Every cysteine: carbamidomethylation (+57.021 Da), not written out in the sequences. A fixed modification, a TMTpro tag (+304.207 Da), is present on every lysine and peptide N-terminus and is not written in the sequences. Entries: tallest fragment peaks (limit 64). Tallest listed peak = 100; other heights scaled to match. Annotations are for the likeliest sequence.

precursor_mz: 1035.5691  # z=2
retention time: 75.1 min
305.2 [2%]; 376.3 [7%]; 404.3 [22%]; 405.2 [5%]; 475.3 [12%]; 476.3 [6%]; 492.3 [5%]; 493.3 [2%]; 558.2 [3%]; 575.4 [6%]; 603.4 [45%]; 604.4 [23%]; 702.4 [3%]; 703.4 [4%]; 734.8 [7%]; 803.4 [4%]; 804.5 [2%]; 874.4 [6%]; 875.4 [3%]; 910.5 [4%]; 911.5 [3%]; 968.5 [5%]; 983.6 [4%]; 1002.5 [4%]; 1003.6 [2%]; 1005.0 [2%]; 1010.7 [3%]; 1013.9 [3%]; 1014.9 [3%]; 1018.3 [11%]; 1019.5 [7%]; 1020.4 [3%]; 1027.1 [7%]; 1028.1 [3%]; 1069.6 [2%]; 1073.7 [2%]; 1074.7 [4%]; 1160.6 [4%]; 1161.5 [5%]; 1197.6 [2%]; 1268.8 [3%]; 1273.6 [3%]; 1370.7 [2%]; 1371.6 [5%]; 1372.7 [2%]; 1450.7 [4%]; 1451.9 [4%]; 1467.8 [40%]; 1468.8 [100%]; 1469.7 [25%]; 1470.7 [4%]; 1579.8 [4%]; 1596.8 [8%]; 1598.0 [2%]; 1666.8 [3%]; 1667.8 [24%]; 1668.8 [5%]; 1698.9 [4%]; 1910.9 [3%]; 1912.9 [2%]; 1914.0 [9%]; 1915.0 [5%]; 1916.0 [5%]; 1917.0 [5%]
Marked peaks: a1 376.3; b1 404.3; b1 isotope 405.2; b2 475.3; y5 558.2; a3 575.4; b3 603.4; b3 isotope 604.4; y7 702.4; y8 803.4; y8 isotope 804.5; y9 874.4; y9 isotope 875.4; b6 910.5; y10 1002.5; y10 isotope 1003.6; y11 1073.7; y12 1160.6; y13 1273.6; y14 1370.7; y15-NH3 1450.7; y15 1467.8; y17 1666.8
Matches:
1) VAQPPLSAQATGSGQPTR - 99%
PTMs: only the fixed ones; Chemical formula: C82[13C]7H149N25[15N]2O29; Calculated monoisotopic mass: 2069.1190 Da; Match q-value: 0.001; Source protein: E3 ubiquitin-protein ligase ZNF598 (ZNF598, Q86UK7); Organism: Homo sapiens; Measured neutral mass: 2069.124 Da; Residues the ladder does not order: G12-S13, G14-R18

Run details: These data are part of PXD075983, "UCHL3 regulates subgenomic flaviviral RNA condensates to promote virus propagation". Biological source: Homo sapiens. Sample conditions: strain: HEK293; material: streptavidin pulldown of cell lysate; extract: biotinylated proteins (BASU proximity labelling, streptavidin enrichment); mixed conditions: ZIKV sfRNA-BoxB or control RNA motif, Zika virus or mock infection. The enzyme used for digestion was trypsin. These are CID spectra acquired on Q Exactive HF. Expect fragment mass errors of up to 0.5 m/z.